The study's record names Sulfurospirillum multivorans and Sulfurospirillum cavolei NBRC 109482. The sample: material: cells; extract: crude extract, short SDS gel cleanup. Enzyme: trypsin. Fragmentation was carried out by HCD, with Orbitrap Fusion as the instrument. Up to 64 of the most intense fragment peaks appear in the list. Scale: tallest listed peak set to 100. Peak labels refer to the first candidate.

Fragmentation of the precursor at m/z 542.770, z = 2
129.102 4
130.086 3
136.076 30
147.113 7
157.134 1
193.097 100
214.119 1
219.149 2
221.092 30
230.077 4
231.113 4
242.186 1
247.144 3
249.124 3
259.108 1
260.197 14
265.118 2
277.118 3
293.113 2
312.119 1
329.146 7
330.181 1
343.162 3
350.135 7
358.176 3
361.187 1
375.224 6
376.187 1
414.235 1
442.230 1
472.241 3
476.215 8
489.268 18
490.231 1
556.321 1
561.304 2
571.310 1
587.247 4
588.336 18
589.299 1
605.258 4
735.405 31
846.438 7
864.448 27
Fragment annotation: 147.113 is y1, 260.197 is y2, 375.224 is y3, 489.268 is y4, 588.336 is y5, 735.405 is y6, 864.448 is y7, 221.092 is b2, 350.135 is b3, 129.102 is y1-H2O, 130.086 is y1-NH3, 242.186 is y2-H2O, 472.241 is y4-NH3, 571.310 is y5-NH3, 846.438 is y7-H2O, 193.097 is a2, 214.119 is int VN, 219.149 is int FV-CO, 230.077 is int ND, 247.144 is int FV, 249.124 is int EF-CO, 259.108 is int EF-H2O, 265.118 is int YE-CO, 277.118 is int EF, 293.113 is int YE, 329.146 is int VND, 343.162 is int NDI, 358.176 is int EFV-H2O, 361.187 is int FVN, 376.187 is int EFV, 442.230 is int VNDI, 476.215 is int FVND, 490.231 is int EFVN, 136.076 is immonium Y
Leading candidate: GYEFVNDIK, 99%
Modifications: none; Elemental formula: C50H73N11O16; Explained intensity: 94%; Cleavages seen: 7 of 8; Protein match: Elongation factor G (fusA, A0AA86AJA1); Protein positions: 521-529; Precursor neutral mass: 1083.525 Da; Order not shown by the fragments: G1-Y2